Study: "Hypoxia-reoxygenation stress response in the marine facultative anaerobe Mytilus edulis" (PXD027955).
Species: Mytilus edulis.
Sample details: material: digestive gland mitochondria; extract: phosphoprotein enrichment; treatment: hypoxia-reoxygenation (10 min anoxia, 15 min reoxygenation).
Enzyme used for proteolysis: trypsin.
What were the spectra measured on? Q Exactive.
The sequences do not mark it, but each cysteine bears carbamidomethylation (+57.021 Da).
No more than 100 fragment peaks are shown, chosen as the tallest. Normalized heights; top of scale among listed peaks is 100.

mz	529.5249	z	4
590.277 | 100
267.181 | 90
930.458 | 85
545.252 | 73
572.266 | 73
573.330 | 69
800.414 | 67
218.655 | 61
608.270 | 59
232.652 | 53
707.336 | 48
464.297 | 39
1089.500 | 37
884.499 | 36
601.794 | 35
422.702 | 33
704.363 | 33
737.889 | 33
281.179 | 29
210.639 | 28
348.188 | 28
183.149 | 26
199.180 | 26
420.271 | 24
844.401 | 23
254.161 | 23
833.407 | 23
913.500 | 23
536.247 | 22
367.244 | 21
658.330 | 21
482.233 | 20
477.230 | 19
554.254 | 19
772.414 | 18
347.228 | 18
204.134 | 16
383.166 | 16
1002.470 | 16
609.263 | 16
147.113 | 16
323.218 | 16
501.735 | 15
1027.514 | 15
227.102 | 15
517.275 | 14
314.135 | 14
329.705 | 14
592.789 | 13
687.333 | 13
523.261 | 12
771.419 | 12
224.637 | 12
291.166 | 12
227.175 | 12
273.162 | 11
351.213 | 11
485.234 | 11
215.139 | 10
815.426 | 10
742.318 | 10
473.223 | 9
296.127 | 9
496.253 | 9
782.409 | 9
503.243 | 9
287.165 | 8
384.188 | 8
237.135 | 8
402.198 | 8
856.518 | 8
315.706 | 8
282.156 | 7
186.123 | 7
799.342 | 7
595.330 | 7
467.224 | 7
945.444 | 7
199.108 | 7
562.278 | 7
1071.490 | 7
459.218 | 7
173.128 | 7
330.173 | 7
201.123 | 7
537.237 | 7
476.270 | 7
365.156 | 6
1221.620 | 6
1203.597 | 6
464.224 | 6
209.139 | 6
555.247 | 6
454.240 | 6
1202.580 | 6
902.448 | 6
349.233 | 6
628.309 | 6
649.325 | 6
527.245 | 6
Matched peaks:
m/z 147.113: y1+
m/z 204.134: y2+
m/z 291.166: y3+
m/z 348.188: y4+
m/z 477.230: y5+
m/z 608.270: y6+
m/z 707.336: y7+
m/z 844.401: y8+
m/z 422.702: y8++
m/z 945.444: y9+
m/z 473.223: y9++
m/z 1002.470: y10+
m/z 501.735: y10++
m/z 1089.500: y11+
m/z 545.252: y11++
m/z 1202.580: y12+
m/z 601.794: y12++
m/z 658.330: y13++
m/z 186.123: b2+
m/z 402.198: b4+
m/z 503.243: b5+
m/z 590.277: b6+
m/z 687.333: b7+
m/z 800.414: b8+
m/z 913.500: b9+
m/z 330.173: y4-H2O+
m/z 459.218: y5-H2O+
m/z 296.127: y6-NH3++
m/z 464.224: y9-H2O++
m/z 1071.490: y11-H2O+
m/z 536.247: y11-H2O++
m/z 592.789: y12-H2O++
m/z 649.325: y13-H2O++
m/z 384.188: b4-H2O+
m/z 485.234: b5-H2O+
m/z 572.266: b6-H2O+
m/z 782.409: b8-H2O+
m/z 772.414: a8+
m/z 173.128: LS-CO internal
m/z 199.180: IL-CO internal
m/z 201.123: LS internal
m/z 209.139: HV-CO internal
m/z 227.175: IL internal
m/z 237.135: HV internal
m/z 383.166: SGTH internal
Shortlist:
#1 KGESTSPILLSGTHVMEGSGK (prob. 99%)
Modified residues: none; Elemental formula: C89H151N25O32S; Mass error: +1.3 ppm; Matched intensity: 48%; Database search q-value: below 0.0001; Source protein: Calcium-transporting ATPase (MEDL_42042, A0A8S3TCB2); Location: 237-257; Neutral mass: 2114.070 Da
Likely interfering peptide: LPRPPPPEMPESLK (3+), giving y3+ 347.228, b3+ 367.244, b4+ 464.297, y4+ 476.270, y6+ 704.363, y7+ 833.407, b8+ 884.499, y8+ 930.458, y9+ 1027.514, y11+ 1221.620